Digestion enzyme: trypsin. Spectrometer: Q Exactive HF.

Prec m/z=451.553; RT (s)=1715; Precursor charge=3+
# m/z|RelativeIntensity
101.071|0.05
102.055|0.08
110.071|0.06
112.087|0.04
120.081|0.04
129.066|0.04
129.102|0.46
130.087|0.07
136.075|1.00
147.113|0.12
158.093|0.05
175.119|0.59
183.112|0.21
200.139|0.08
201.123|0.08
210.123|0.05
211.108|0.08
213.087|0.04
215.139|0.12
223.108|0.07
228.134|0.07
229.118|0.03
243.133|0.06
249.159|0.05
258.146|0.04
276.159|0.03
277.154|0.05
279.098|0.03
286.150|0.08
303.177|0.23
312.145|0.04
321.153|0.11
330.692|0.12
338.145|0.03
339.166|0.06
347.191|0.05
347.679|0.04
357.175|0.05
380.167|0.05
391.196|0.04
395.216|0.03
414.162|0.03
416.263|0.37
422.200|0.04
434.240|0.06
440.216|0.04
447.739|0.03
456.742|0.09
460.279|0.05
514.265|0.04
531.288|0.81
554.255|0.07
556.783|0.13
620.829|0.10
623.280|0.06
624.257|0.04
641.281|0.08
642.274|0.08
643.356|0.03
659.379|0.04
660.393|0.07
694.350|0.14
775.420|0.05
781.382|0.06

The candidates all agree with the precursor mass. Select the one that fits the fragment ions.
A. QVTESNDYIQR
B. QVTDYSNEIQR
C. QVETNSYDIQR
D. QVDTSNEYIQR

Pick C, QVETNSYDIQR.

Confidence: firm
Peak labels:
  136.075 imm. Y
  531.288 y4
  175.119 y1
  416.263 y3
  303.177 y2
  694.350 y5
  211.108 b2-NH3
  200.139 a2
  201.123 int(VE-CO)
  286.150 y2-NH3
  642.274 b6-NH3
  102.055 imm. E
  228.134 b2
  554.255 b5-H2O
  339.166 b3-H2O
  781.382 y6
  101.071 a1
  357.175 b3
  210.123 b2-H2O
  158.093 y1-NH3
  347.679 y5(2+)
  440.216 b4-H2O
  112.087 imm. R-NH3
  391.196 y6(2+)
  514.265 y4-NH3
  279.098 int(YD)
  229.118 int(VE)
Apparently also in the isolation window: LKAEHDSILAEK (3+, m/z 451.92): y1 147.113, y3 347.191, y4 460.279, y6 660.393, y7 775.420